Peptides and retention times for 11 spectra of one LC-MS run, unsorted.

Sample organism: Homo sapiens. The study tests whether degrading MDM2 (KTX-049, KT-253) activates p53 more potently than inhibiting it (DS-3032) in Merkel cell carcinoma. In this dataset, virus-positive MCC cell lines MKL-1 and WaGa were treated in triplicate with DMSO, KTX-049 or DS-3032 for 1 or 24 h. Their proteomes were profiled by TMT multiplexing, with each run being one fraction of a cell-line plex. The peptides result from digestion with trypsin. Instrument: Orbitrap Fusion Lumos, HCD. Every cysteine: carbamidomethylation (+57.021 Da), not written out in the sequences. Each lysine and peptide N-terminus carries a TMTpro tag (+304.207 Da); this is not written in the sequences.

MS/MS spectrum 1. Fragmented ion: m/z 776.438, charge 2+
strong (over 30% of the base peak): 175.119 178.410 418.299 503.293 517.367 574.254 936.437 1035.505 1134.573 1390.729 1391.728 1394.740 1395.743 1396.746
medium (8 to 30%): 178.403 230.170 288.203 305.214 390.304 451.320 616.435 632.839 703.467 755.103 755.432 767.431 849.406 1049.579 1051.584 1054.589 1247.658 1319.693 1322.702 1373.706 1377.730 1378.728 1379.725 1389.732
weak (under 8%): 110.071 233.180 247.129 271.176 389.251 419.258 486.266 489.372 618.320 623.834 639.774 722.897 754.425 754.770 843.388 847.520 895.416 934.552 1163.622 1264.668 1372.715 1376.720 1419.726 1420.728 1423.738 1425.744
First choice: LVVSGSSDNTIR
Confidence: 99%
Fragment assignments:
175.12 y1
271.18 y2-NH3
288.20 y2
305.21 intact tag
389.25 y3
390.30 a1
418.30 b1
486.27 y4-NH3
489.37 a2
503.29 y4
517.37 b2
616.44 b3
618.32 y5
703.47 b4
767.43 prec-H2O++
847.52 b6
849.41 y8
934.55 b7
936.44 y9
1035.51 y10
1049.58 b8
1134.57 y11
1163.62 b9
1264.67 b10
Elution time: 18.8 minutes

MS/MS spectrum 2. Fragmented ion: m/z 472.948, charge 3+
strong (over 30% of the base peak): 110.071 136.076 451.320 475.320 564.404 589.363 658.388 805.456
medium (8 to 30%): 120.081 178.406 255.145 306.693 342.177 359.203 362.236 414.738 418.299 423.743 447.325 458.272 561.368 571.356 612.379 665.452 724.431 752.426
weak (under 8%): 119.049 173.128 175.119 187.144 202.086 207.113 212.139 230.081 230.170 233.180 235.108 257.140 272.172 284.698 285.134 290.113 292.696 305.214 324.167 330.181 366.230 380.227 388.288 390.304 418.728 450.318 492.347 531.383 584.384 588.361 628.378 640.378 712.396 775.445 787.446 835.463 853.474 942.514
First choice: GIHFSIVSPR
Confidence: 99%
Fragment assignments:
110.07 H immonium
120.08 F immonium
175.12 y1
207.11 internal FS-CO
235.11 internal FS
255.15 y2-NH3
257.14 internal HF-CO
272.17 y2
285.13 internal HF
305.21 intact tag
306.69 b3++
342.18 y3-NH3
359.20 y3
362.24 b1
380.23 b4++
414.74 b5-H2O++
423.74 b5++
447.33 a2
458.27 y4
475.32 b2
571.36 y5
584.38 a3
612.38 b3
640.38 y6-H2O
658.39 y6
787.45 y7-H2O
805.46 y7
942.51 y8
Elution time: 32.9 minutes

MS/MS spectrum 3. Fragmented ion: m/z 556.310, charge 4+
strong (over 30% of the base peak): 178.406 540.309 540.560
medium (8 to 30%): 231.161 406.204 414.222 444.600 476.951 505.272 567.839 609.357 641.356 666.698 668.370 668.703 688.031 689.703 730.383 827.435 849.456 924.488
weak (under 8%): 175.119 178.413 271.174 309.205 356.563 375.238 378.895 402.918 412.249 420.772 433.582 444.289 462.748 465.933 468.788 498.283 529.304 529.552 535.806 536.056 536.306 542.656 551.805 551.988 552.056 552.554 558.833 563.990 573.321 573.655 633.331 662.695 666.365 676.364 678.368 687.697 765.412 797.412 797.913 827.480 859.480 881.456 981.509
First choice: RPAPARPTM(ox)PPPQVSGSR
Confidence: 99%
Fragment assignments:
175.12 y1
231.16 b1++
271.17 b2-NH3++
406.20 y4
414.22 y8++
433.58 b9+++
462.75 y9++
465.93 b10+++
468.79 b6-NH3++
498.28 b11+++
505.27 y5
540.31 prec-CH4SO++++
540.56 prec-CH4SO++++ isotope
551.81 prec-H2O++++
552.06 prec-NH3++++
567.84 b8-NH3++
573.32 b13+++
573.66 b13+++ isotope
633.33 y6
641.36 b9-NH3++
730.38 y7
765.41 y15-CH4SO++
797.41 y15++
797.91 y15++ isotope
827.44 y8
849.46 y17-CH4SO++
859.48 b13++
881.46 y17++
924.49 y9
Elution time: 6.9 minutes

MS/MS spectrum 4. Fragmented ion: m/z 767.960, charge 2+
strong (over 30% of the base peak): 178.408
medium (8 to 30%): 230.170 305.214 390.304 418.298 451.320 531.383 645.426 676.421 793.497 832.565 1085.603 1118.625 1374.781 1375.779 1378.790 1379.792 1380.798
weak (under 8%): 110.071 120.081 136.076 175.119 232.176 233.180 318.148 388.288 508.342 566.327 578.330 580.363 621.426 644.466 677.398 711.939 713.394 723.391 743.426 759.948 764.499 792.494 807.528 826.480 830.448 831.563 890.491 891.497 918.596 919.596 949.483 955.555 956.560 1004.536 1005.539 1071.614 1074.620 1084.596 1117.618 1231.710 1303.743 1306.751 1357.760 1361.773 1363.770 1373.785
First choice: LLNFYEK
Confidence: 99%
Fragment assignments:
120.08 F immonium
136.08 Y immonium
305.21 intact tag
390.30 a1
418.30 b1
451.32 y1
531.38 b2
580.36 y2
645.43 b3
743.43 y3
764.50 a4
792.49 b4
890.49 y4
955.56 b5
1004.54 y5
1084.60 b6
1117.62 y6
Elution time: 57.6 minutes

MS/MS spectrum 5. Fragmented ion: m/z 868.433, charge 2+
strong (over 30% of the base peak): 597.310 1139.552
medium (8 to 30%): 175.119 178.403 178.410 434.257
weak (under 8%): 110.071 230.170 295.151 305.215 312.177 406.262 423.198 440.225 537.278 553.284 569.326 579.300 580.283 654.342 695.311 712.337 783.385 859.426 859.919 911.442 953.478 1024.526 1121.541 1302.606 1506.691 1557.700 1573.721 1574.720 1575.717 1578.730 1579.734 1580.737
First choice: EYGEQIDPSTHR
Confidence: 90%
Competing matches: EGYEQIDPSTHR - 5%
Fragment assignments (top candidate):
110.07 H immonium
175.12 y1
295.15 y2-NH3
305.22 intact tag
312.18 y2
406.26 a1
423.20 internal PSTH
434.26 b1
569.33 a2
580.28 y5-NH3
654.34 b3
695.31 y6-NH3
712.34 y6
783.39 b4
859.43 prec-H2O++
859.92 prec-NH3++
911.44 b5
953.48 y8
1024.53 b6
1121.54 b7-H2O
1139.55 b7
1302.61 y11
Elution time: 8.5 minutes

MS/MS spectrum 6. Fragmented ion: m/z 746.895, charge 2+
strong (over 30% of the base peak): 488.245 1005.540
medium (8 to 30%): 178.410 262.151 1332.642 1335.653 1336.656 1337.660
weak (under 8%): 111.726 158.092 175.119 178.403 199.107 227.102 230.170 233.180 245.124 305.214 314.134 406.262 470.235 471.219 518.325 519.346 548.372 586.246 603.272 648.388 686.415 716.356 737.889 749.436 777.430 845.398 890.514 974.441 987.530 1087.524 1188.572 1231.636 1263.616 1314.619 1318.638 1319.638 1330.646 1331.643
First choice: TLEELDPESR
Confidence: 99%
Fragment assignments:
158.09 y1-NH3
175.12 y1
199.11 internal PE-CO
227.10 internal PE
245.12 y2-NH3
262.15 y2
305.21 intact tag
314.13 internal PES
406.26 b1
470.24 y4-H2O
471.22 y4-NH3
488.25 y4
519.35 b2
586.25 y5-NH3
603.27 y5
648.39 b3
716.36 y6
737.89 prec-H2O++
749.44 a4
777.43 b4
845.40 y7
890.51 b5
974.44 y8
987.53 b6-H2O
1005.54 b6
1087.52 y9
1231.64 b8
Elution time: 23.5 minutes

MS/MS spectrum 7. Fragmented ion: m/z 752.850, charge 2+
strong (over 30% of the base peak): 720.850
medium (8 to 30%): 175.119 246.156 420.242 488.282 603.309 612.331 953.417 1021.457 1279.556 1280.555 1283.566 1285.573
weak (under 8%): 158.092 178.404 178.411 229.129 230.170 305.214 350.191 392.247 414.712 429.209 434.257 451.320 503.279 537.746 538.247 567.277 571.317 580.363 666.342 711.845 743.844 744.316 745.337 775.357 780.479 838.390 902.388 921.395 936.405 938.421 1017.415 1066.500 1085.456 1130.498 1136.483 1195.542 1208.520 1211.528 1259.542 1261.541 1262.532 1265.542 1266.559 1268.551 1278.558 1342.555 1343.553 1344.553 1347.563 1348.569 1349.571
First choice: DM(ox)YGDDLEAR
Confidence: 99%
Fragment assignments:
158.09 y1-NH3
175.12 y1
229.13 y2-NH3
246.16 y2
305.21 intact tag
392.25 a1
420.24 b1
488.28 y4
503.28 b2-CH4SO
567.28 b2
603.31 y5
666.34 b3-CH4SO
720.85 prec-CH4SO++
743.84 prec-H2O++
775.36 y7
838.39 b5-CH4SO
902.39 b5
921.40 y8-NH3
938.42 y8
953.42 b6-CH4SO
1017.42 b6
1021.46 y9-CH4SO
1066.50 b7-CH4SO
1085.46 y9
1130.50 b7
1195.54 b8-CH4SO
1259.54 b8
Elution time: 9.5 minutes

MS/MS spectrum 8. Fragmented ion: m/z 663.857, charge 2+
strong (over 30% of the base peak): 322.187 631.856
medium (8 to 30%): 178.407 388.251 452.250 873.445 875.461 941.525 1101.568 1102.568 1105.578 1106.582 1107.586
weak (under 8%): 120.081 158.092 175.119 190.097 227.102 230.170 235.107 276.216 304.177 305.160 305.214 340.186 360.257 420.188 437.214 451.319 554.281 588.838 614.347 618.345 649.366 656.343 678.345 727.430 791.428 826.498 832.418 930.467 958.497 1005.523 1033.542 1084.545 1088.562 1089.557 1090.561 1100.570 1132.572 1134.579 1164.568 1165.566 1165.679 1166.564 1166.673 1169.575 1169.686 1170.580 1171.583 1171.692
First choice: M(ox)PELVDFR
Confidence: 99%
Fragment assignments:
120.08 F immonium
158.09 y1-NH3
175.12 y1
304.18 y2-H2O
305.16 y2-NH3
305.21 intact tag
322.19 y2
340.19 internal PEL
420.19 y3-NH3
437.21 y3
452.25 b1
554.28 internal PELVD
614.35 b3-CH4SO
631.86 prec-CH4SO++
649.37 y5
678.35 b3
727.43 b4-CH4SO
791.43 b4
826.50 b5-CH4SO
875.46 y7
941.53 b6-CH4SO
1005.52 b6
1134.58 b7-H2O
Elution time: 30.5 minutes

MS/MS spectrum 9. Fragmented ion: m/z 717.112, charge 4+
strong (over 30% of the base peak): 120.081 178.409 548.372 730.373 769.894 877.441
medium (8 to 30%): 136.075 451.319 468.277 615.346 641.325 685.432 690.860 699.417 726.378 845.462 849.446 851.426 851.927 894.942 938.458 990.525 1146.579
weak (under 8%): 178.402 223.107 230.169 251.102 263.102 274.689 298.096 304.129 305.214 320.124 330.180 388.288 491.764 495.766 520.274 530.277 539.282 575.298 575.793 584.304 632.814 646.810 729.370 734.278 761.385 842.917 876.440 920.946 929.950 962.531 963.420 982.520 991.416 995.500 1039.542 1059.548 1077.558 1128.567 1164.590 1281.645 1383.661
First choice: YFDFLSSYSAVNQGHCHPK
Confidence: 99%
Fragment assignments:
120.08 F immonium
136.08 Y immonium
223.11 internal SY-CO
251.10 internal SY
263.10 internal FD
274.69 y2++
298.10 internal HC
305.21 intact tag
451.32 y1
468.28 b1
491.76 y5++
520.27 y6++
548.37 y2
575.79 y7-NH3++
584.30 y7++
615.35 b2
632.81 y8-NH3++
641.33 y8++
685.43 y3
690.86 y9++
726.38 y10++
730.37 b3
761.39 y11-NH3++
769.89 y11++
842.92 y12-NH3++
845.46 y4
849.45 a4
851.43 y12++
851.93 y12++ isotope
877.44 b4
894.94 y13++
929.95 y14-NH3++
938.46 y14++
962.53 a5
982.52 y5
990.53 b5
1039.54 y6
1059.55 b6-H2O
1077.56 b6
1146.58 b7-H2O
1164.59 b7
1281.65 y8
Elution time: 53.5 minutes

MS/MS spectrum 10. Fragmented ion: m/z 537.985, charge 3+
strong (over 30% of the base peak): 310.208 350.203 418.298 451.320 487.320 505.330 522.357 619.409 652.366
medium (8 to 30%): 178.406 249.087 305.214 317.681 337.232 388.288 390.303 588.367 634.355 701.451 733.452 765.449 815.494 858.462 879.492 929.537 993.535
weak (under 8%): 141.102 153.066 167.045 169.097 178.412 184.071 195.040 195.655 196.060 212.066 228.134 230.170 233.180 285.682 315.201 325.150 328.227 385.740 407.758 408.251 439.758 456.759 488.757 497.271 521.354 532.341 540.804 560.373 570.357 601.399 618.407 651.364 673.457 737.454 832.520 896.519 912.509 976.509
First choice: ISM(ox)INNPAK
Confidence: 99%
Fragment assignments:
141.10 internal PA-CO
169.10 internal PA
228.13 internal IN
305.21 intact tag
310.21 y3++
390.30 a1
418.30 b1
451.32 y1
487.32 b2-H2O
505.33 b2
522.36 y2
588.37 b3-CH4SO
601.40 y3-H2O
619.41 y3
634.36 b3-H2O
652.37 b3
701.45 b4-CH4SO
733.45 y4
737.45 a4
765.45 b4
815.49 b5-CH4SO
879.49 b5
929.54 b6-CH4SO
976.51 b6-NH3
993.54 b6
Elution time: 19.1 minutes

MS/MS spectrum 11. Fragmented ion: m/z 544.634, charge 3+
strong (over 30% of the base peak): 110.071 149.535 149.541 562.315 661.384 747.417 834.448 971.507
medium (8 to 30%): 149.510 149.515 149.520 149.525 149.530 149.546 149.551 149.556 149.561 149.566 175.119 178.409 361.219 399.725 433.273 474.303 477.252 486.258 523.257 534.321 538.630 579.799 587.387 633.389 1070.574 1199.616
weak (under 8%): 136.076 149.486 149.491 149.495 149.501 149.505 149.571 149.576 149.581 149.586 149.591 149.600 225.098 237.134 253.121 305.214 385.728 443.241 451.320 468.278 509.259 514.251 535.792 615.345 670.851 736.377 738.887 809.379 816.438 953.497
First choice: QEVHSCLLSVR
Confidence: 99%
Fragment assignments:
110.07 H immonium
175.12 y1
225.10 internal HS
237.13 internal VH
305.21 intact tag
361.22 y3
399.73 b4++
433.27 b1
443.24 b5++
474.30 y4
477.25 y8-H2O++
486.26 y8++
514.25 b6-H2O++
523.26 b6++
534.32 a2
535.79 y9++
538.63 prec-H2O+++
562.32 b2
579.80 b7++
587.39 y5
633.39 a3
661.38 b3
670.85 b9-H2O++
747.42 y6
816.44 y7-H2O
834.45 y7
953.50 y8-H2O
971.51 y8
1070.57 y9
1199.62 y10
Elution time: 15.2 minutes